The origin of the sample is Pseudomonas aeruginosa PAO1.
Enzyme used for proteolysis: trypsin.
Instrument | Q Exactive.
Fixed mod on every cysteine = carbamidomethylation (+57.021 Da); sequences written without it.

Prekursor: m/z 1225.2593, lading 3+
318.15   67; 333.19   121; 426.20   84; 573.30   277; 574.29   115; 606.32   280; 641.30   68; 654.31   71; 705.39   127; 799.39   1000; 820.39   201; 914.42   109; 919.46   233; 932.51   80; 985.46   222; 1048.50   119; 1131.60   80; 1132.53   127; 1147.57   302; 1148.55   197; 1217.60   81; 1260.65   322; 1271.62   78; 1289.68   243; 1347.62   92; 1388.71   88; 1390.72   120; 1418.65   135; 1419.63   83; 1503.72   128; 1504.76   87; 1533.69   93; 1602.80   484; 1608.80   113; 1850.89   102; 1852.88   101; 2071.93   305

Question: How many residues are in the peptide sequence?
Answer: 33 residues in total.

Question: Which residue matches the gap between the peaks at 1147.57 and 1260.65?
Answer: For a gap of 113.08, the match is leucine or isoleucine (L/I), with residue mass 113.08.

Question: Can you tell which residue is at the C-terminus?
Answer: R, arginine.

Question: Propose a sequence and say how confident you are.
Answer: HSQPQEIVEVIQDVPVDNLDASQFADPEPATER
Certainty: firm

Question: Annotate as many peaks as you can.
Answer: 799.39 is y7, 1602.80 is b14, 1260.65 is b11, 2071.93 is y19, 1147.57 is b10, 573.30 is y5, 919.46 is b8, 985.46 is y9, 820.39 is b7, 1418.65 is y13, 1503.72 is b13, 1132.53 is y10, 1048.50 is b9, 574.29 is b10^2, 914.42 is y8, 1533.69 is y14, 1347.62 is y12, 1388.71 is b12, 426.20 is internal PVDN, 1271.62 is b23^2, 654.31 is internal PVDNLD